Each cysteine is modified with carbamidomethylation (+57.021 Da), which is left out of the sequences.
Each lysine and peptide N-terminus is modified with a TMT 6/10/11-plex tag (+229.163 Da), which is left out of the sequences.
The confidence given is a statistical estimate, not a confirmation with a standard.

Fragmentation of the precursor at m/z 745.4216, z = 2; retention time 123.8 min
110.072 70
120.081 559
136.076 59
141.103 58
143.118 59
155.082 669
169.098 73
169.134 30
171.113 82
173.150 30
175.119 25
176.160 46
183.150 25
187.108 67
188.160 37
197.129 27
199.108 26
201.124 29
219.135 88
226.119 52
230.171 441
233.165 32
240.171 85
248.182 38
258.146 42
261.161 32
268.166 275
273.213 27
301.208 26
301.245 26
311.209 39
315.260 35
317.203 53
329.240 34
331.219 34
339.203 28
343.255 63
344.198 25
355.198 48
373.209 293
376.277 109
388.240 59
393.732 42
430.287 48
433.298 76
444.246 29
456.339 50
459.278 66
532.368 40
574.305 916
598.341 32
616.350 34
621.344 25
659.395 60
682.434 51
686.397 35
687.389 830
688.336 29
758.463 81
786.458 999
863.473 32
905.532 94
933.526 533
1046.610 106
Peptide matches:
1) SAADIVFLAPGLS	very strong, 99%
PTMs: only the fixed ones | Formula: C66[13C]4H113N14[15N]O20 | Monoisotopic mass: 1488.8391 Da | Error: -7.0 ppm | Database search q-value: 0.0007 | Neutral mass: 1488.829 Da | Termini: one end was not made by the enzyme | Stretches of unproven order: P10-G11, L12-S13
Marked peaks:
786.458: b(6)
574.305: b(4)
687.389: b(5)
155.082: PG internal
120.081: Imm-F
933.526: b(7)
230.171: tag ion
373.209: y(4)
268.166: PGL internal
1046.610: b(8)
905.532: a(7)
219.135: y(2)
171.113: GL internal
758.463: a(6)
169.098: AP internal
459.278: b(3)
659.395: a(5)
143.118: GL-CO internal
388.240: b(2)
141.103: AP-CO internal
317.203: b(1)
226.119: APG internal
355.198: y(4)-H2O
258.146: y(3)-H2O
233.165: FL-CO internal
261.161: FL internal
444.246: y(5)
201.124: y(2)-H2O
339.203: LAPG internal

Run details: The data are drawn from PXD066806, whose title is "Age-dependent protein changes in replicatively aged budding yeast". The biological material was derived from Saccharomyces cerevisiae. Sample details: strain: BY4743 (diploid); material: isolated nuclei. Digestion was done with trypsin. The spectra were recorded on Q Exactive.